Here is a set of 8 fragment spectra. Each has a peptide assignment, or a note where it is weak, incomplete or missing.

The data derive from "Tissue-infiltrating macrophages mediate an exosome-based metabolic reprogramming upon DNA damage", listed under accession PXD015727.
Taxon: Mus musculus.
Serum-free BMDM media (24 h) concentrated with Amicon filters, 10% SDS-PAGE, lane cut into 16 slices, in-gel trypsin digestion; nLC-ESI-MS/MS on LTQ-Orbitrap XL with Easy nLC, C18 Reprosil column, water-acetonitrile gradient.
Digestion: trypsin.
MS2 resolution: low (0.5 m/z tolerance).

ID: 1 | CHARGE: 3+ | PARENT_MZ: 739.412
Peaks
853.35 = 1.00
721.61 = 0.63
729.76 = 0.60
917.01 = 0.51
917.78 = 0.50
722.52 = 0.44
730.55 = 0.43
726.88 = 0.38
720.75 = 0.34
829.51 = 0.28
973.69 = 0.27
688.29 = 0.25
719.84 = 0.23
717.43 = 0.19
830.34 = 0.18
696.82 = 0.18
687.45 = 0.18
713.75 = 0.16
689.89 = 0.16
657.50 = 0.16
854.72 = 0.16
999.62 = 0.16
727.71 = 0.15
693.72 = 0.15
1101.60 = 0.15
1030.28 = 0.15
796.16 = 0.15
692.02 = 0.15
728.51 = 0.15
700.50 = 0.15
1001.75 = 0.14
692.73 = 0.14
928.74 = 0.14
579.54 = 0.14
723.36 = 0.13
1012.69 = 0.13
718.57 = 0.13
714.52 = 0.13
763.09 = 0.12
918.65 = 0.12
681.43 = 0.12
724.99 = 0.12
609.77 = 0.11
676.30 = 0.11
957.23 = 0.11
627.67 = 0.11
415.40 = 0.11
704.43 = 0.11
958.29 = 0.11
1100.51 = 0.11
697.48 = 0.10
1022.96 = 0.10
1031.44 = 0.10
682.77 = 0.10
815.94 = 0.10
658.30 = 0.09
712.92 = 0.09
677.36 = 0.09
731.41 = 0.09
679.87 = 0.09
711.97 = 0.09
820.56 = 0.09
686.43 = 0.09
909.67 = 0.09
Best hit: GVNLKDYLNVTAVHLFKER (near certain, 99%)
Theoretical neutral mass: 2215.2113 Da; Bond coverage: 10 of 18; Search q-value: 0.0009; Taxon: Mus musculus; Precursor neutral mass: 2215.214 Da
Annotated peaks:
657.50	y(11)++
720.75	y(18)+++
763.09	b(14)++
829.51	y(6)
830.34	y(6) isotope
853.35	y(14)++
917.01	y(15)++
957.23	b(17)++
973.69	y(16)++
999.62	y(8)
1100.51	y(9)

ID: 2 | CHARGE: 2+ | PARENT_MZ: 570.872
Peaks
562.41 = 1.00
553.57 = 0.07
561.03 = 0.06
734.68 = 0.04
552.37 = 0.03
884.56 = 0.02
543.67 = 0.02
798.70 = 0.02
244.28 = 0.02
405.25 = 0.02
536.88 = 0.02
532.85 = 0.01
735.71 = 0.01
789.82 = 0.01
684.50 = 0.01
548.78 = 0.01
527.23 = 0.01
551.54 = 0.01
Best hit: QKSIILTIPK (very likely, 90%)
Theoretical neutral mass: 1139.7278 Da; Bond coverage: 1 of 9; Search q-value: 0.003; Taxon: Mus musculus; Precursor neutral mass: 1139.729 Da
Annotated peaks:
552.37	b(5)-H2O
884.56	y(8)

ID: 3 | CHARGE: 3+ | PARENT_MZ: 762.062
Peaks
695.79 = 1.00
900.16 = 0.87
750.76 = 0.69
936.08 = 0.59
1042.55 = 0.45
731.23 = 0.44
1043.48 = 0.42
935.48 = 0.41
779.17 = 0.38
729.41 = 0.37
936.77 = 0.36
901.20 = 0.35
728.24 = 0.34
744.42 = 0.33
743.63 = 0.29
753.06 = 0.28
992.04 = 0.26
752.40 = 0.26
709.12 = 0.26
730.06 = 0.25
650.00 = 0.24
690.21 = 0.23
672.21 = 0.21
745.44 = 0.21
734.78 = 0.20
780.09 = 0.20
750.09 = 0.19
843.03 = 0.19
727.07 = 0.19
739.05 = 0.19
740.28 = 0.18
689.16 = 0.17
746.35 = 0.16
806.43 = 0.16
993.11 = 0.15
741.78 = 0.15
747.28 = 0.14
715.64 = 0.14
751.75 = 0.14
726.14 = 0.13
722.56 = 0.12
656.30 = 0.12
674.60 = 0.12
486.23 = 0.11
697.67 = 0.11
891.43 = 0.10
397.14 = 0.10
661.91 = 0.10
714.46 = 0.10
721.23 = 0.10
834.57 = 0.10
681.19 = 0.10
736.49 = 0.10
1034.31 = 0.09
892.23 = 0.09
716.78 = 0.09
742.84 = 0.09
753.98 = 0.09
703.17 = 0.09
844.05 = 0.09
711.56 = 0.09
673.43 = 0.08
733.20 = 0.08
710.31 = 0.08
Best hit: SITIANQTNC(+57.02)PLYVTKVM(+15.99)SK (very likely, 90%)
Theoretical neutral mass: 2283.1603 Da; Bond coverage: 7 of 19; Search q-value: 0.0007; Taxon: Mus musculus; Precursor neutral mass: 2283.164 Da
Annotated peaks:
695.79	y(18)+++
728.24	y(12)++ or b(7)
739.05	b(13)++
779.17	y(13)++
843.03	y(14)++
900.16	y(15)++
935.48	y(16)++
992.04	y(17)++
1042.55	y(18)++

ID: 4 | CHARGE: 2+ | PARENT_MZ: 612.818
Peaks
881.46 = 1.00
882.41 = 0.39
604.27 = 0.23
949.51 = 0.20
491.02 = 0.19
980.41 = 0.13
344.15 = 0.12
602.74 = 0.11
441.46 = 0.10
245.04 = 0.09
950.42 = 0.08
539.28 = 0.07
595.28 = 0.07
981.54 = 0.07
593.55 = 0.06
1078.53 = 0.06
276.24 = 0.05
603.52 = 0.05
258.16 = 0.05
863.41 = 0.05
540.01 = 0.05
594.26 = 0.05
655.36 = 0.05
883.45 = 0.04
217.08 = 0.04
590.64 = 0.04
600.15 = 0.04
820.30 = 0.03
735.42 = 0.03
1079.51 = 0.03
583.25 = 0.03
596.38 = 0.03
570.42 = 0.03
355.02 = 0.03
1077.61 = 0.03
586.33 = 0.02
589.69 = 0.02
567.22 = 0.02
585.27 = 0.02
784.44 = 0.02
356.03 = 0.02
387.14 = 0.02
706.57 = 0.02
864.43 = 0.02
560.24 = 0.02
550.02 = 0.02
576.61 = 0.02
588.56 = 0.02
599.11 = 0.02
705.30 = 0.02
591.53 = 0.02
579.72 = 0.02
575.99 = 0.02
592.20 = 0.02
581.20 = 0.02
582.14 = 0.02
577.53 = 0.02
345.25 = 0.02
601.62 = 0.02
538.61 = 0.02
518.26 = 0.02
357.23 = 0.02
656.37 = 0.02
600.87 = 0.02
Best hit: unidentified
Precursor neutral mass: 1223.621 Da

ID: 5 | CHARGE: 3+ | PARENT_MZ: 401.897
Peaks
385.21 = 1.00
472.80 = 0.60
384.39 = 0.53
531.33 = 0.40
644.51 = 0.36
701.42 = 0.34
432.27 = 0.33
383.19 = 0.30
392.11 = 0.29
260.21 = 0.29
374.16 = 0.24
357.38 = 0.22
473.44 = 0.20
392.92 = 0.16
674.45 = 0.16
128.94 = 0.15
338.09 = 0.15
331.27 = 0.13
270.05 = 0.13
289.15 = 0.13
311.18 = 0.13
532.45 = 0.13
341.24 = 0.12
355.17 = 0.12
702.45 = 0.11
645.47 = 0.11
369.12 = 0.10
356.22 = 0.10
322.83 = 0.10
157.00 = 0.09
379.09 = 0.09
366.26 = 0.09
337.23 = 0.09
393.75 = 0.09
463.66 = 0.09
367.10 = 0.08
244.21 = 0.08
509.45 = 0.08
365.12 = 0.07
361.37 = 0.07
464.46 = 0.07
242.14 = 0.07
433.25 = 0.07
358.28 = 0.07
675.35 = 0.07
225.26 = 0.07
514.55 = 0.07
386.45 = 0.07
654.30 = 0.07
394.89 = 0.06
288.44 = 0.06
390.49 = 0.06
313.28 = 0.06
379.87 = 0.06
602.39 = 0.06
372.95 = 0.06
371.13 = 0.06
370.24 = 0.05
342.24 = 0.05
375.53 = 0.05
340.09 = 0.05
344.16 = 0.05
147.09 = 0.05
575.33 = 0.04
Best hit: RLYPDAEVIK (likely, 75%)
Precursor neutral mass: 1202.669 Da
Annotated peaks:
147.09	y(1)
260.21	y(2)
270.05	b(2)
338.09	y(6)++
341.24	y(3)-H2O
472.80	b(8)++
674.45	y(6)
675.35	y(6) isotope

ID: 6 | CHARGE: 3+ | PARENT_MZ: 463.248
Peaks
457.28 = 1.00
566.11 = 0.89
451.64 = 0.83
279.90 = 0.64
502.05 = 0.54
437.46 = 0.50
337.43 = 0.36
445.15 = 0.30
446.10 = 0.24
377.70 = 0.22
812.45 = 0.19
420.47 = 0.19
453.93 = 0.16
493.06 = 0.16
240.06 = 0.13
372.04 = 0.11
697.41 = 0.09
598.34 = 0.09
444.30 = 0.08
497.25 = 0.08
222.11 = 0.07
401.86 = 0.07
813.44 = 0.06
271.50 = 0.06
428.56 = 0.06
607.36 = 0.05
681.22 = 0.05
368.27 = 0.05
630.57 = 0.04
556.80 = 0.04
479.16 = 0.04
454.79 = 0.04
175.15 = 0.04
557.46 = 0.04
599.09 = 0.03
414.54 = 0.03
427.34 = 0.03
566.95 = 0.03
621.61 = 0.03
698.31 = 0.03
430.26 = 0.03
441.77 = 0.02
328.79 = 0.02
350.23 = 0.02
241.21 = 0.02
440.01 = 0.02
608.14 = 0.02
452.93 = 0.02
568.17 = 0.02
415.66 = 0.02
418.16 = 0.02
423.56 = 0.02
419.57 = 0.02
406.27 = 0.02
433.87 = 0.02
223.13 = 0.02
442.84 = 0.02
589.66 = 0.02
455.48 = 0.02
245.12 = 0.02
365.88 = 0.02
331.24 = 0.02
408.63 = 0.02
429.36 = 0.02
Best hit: unidentified
Precursor neutral mass: 1386.722 Da

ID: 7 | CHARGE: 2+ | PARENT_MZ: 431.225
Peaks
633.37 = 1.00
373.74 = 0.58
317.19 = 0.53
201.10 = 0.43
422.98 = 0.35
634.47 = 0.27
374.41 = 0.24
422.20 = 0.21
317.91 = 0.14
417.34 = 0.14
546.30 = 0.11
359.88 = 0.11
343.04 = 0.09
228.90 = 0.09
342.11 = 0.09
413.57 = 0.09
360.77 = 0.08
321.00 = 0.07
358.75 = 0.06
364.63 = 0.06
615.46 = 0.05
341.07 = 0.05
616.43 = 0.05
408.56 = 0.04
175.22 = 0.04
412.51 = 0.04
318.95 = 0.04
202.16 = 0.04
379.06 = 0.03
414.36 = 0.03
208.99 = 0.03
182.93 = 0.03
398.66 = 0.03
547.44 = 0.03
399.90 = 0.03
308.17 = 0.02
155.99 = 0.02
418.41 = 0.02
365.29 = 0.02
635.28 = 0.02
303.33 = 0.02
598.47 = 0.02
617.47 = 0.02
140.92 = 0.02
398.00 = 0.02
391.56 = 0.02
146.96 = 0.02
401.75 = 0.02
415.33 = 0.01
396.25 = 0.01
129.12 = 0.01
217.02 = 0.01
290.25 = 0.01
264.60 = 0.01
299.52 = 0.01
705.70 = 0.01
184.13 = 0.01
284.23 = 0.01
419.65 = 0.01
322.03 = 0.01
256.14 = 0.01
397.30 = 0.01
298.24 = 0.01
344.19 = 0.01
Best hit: unassigned
Precursor neutral mass: 860.435 Da

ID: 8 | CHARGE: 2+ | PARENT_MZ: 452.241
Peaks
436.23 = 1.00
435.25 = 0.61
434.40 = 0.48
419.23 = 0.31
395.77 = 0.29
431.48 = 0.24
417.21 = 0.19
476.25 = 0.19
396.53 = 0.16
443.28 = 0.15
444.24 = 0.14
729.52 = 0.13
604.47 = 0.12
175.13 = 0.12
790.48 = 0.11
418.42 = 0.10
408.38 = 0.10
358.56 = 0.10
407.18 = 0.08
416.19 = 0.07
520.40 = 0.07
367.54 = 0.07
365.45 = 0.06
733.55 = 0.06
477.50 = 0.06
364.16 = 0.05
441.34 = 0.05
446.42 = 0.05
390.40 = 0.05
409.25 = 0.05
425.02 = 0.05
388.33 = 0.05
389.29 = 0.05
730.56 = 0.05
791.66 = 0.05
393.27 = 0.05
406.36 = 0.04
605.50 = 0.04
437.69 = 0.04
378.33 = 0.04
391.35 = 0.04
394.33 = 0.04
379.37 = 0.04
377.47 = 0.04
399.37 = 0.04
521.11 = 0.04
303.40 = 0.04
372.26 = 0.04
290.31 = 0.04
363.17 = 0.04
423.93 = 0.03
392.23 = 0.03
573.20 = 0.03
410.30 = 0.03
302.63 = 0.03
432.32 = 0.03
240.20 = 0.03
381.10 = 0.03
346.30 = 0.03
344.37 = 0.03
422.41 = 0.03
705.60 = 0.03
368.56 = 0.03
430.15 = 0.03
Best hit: IGEKWDR (very likely, 90%)
Theoretical neutral mass: 902.4610 Da; Bond coverage: 6 of 6; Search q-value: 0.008; Taxon: Mus musculus; Precursor neutral mass: 902.467 Da
Annotated peaks:
175.13	y(1)
290.31	y(2)
395.77	y(6)++
443.28	parent-H2O++
476.25	y(3)
604.47	y(4)
605.50	y(4) isotope
729.52	b(6)
730.56	b(6) isotope
733.55	y(5)
790.48	y(6)
791.66	y(6) isotope